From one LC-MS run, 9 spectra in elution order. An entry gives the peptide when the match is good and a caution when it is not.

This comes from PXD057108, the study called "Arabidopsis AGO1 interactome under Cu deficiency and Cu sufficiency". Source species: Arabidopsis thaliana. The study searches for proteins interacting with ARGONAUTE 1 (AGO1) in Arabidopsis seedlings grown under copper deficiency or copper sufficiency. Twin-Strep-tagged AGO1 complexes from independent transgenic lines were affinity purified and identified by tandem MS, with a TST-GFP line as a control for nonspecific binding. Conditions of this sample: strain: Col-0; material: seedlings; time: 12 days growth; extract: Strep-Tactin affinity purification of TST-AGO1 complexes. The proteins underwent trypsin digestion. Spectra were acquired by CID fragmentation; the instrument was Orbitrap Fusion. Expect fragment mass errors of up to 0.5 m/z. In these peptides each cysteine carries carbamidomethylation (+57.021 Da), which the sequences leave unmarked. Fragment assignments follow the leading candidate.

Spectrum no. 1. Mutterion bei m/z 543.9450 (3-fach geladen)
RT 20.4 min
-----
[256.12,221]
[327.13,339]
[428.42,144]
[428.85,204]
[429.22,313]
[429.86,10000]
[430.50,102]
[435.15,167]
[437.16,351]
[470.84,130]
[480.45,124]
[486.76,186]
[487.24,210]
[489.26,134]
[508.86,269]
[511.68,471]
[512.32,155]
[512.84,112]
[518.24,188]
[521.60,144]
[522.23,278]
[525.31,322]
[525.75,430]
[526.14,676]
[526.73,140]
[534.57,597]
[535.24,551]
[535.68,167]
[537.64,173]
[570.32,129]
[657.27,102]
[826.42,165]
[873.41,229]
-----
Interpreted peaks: y4 = 487.24, y7++ = 429.22
Top hit: FSYFNNNKKSQPR (45%); alternatively AIAACTETIETHKGK (10%)
More than one sequence is compatible with the scan.

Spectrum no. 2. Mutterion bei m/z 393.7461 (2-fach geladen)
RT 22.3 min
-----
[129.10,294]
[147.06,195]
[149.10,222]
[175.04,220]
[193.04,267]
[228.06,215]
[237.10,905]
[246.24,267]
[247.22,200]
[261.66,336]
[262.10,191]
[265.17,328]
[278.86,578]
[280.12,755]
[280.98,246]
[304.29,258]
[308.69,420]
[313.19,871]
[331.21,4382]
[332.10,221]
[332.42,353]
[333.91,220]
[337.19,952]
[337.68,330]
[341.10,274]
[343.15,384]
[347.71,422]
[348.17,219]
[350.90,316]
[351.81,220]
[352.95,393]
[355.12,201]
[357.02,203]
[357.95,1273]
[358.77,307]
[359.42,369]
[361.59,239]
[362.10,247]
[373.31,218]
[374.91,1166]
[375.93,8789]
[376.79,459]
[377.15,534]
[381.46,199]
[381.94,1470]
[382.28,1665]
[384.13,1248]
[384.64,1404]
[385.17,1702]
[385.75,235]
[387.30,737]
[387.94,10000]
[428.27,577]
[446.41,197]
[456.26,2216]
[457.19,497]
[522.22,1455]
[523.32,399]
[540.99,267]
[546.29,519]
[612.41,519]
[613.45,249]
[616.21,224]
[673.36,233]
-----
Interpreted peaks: y1 = 175.04, y2 = 246.24, y3 = 374.91, y6 = 673.36, y6++ = 337.19, b6 = 612.41, prec-H2O++ = 384.64, b6 M+1 = 613.45
Top hit: LGLKEAR (40%); alternatively NLLSLAR (10%)
More than one sequence is compatible with the scan.

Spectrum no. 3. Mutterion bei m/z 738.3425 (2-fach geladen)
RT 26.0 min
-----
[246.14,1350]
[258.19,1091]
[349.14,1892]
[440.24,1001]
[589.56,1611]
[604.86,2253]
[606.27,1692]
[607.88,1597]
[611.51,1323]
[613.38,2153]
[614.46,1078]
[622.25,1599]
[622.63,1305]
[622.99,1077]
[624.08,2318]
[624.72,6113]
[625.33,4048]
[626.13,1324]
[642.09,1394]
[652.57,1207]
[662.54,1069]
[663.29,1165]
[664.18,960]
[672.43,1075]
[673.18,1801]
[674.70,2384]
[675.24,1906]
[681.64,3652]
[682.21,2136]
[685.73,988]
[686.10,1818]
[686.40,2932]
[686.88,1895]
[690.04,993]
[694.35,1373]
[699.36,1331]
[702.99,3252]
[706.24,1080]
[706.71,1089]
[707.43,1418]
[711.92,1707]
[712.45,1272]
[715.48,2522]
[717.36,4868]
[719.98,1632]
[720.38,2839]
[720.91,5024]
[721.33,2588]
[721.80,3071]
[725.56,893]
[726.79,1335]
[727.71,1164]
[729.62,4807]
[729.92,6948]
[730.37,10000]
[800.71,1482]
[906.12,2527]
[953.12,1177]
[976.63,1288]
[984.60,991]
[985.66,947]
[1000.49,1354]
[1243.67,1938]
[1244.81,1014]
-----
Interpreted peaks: -
Top hit: unidentified

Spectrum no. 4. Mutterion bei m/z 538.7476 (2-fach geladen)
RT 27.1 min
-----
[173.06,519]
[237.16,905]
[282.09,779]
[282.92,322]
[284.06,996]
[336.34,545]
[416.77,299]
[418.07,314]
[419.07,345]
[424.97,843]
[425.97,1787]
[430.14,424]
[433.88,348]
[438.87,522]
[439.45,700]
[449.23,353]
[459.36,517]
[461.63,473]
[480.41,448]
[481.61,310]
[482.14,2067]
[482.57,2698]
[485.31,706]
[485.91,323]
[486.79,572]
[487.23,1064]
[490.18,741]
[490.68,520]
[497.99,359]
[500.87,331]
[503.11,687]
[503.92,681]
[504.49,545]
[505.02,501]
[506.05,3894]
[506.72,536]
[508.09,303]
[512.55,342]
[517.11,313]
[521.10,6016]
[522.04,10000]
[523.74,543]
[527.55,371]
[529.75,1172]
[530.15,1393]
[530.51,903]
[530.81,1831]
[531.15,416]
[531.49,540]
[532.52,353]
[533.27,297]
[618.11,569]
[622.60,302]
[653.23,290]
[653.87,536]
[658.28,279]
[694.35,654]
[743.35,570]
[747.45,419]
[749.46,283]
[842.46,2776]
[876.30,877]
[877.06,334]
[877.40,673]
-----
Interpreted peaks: y3 = 419.07, y4 = 490.18, y6 = 747.45, y7 = 876.30, b4 = 459.36, b6 = 658.28, a2 = 173.06, prec-H2O++ = 529.75
Top hit: SLEEQAEDR (50%)

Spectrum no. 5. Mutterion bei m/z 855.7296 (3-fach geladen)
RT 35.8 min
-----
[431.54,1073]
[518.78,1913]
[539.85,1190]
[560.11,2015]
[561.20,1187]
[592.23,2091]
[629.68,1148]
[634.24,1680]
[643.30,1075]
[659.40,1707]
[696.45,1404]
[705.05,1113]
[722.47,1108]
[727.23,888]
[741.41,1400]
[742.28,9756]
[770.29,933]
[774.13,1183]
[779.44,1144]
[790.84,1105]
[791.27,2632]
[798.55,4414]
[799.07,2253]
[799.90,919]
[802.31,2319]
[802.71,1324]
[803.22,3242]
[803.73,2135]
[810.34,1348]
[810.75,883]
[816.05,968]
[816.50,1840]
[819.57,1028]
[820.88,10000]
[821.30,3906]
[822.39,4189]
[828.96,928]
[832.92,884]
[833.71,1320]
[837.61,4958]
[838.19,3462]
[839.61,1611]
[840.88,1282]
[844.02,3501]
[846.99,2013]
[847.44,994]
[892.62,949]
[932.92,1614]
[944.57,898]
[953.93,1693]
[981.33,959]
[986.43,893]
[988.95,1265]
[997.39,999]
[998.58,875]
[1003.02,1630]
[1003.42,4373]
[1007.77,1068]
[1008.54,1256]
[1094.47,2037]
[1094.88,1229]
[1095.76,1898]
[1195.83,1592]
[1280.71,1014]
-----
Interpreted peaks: y7 = 791.27, y11++ = 643.30, b9++ = 539.85, b11 = 1280.71, b16++ = 944.57
Top hit: KDMTTEMKISDAM[Oxidation]EM[Oxidation]LEGFGIR (20%); alternatively KDM[Oxidation]TTEMKISDAM[Oxidation]EMLEGFGIR (10%); alternatively KDMTTEM[Oxidation]KISDAM[Oxidation]EMLEGFGIR (10%)
These differ only in where the modification sits.

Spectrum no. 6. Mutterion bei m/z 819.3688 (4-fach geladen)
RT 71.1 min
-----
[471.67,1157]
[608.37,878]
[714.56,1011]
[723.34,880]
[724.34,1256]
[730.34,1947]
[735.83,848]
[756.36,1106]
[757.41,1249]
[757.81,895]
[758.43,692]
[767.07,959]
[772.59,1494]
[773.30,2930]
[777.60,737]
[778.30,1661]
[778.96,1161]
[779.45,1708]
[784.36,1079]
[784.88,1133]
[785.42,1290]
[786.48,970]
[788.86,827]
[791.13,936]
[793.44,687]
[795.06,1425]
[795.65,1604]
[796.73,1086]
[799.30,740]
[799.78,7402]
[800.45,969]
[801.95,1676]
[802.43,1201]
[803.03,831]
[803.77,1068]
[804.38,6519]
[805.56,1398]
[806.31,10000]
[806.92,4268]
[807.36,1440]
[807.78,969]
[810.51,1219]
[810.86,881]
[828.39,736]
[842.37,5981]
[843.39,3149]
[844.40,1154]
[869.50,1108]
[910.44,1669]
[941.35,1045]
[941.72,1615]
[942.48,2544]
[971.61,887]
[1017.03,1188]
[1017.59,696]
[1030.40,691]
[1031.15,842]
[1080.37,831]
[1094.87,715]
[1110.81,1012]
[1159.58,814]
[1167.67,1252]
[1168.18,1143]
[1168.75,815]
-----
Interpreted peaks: -
Top hit: unassigned

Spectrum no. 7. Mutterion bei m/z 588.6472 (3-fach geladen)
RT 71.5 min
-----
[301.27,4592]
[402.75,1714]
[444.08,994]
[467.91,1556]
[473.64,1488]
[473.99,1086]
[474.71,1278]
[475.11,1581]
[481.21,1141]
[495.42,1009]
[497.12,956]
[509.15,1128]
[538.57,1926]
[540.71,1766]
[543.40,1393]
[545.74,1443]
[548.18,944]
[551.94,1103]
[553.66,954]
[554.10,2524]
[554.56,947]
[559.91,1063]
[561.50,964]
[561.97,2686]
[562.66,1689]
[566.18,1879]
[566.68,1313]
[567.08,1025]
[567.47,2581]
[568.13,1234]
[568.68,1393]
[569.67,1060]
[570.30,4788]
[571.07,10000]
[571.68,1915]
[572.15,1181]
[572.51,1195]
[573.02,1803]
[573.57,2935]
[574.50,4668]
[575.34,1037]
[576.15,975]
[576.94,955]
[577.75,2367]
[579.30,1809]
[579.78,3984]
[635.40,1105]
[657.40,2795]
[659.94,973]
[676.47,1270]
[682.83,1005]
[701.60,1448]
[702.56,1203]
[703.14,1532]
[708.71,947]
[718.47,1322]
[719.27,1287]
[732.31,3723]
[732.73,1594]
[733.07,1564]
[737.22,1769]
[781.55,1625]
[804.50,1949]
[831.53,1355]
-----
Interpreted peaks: -
Top hit: no reliable match

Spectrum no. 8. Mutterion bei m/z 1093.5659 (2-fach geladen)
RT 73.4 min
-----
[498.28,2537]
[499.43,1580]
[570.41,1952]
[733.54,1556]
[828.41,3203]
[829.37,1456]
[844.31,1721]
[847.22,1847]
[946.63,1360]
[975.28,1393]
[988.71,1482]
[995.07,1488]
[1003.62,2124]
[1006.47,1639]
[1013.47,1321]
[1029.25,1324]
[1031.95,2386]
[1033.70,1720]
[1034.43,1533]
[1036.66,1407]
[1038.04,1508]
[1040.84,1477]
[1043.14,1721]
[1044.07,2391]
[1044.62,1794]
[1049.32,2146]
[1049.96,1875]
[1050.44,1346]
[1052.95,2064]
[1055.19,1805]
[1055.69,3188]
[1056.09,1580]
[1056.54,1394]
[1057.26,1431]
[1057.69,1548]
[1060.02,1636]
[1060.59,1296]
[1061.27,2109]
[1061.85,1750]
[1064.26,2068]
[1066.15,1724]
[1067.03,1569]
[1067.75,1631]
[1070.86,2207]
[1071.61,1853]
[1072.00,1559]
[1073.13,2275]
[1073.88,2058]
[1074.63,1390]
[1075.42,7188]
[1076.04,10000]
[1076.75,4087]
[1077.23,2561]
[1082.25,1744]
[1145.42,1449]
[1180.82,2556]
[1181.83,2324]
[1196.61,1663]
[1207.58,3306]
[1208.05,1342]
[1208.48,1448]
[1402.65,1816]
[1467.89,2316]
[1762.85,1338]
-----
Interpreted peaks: -
Top hit: no confident match

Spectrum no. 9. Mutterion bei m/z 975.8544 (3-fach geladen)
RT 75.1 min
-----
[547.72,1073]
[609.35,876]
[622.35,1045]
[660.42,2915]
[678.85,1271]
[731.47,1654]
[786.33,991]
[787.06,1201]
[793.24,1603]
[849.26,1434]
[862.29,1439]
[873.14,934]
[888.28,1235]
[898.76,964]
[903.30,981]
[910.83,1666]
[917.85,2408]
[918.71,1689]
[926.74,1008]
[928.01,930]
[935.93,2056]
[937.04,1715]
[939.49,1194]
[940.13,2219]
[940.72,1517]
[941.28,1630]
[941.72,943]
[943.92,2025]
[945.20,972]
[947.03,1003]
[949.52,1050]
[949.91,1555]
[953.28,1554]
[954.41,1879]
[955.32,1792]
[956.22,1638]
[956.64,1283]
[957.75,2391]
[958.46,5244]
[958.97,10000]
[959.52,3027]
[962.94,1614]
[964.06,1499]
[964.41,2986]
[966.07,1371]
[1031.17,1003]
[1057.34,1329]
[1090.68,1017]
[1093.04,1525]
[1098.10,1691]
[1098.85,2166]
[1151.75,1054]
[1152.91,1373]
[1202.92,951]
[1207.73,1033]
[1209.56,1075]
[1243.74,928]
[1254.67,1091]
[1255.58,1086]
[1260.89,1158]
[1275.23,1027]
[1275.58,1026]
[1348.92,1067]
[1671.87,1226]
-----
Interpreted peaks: y6 = 660.42, y7 = 731.47, y9 = 957.75, y12 = 1254.67, y17++ = 910.83, y18++ = 958.97, b16 = 1671.87, b21++ = 1098.10, b25++ = 1275.23, y12 M+1 = 1255.58
Top hit: IAAPGISVWNPAFDMTPAELIAGIITEK (90%)
Elemental formula: C135H213N31O39S
Monoisotopic mass: 2924.5358 Da
Bonds covered: 7 of 27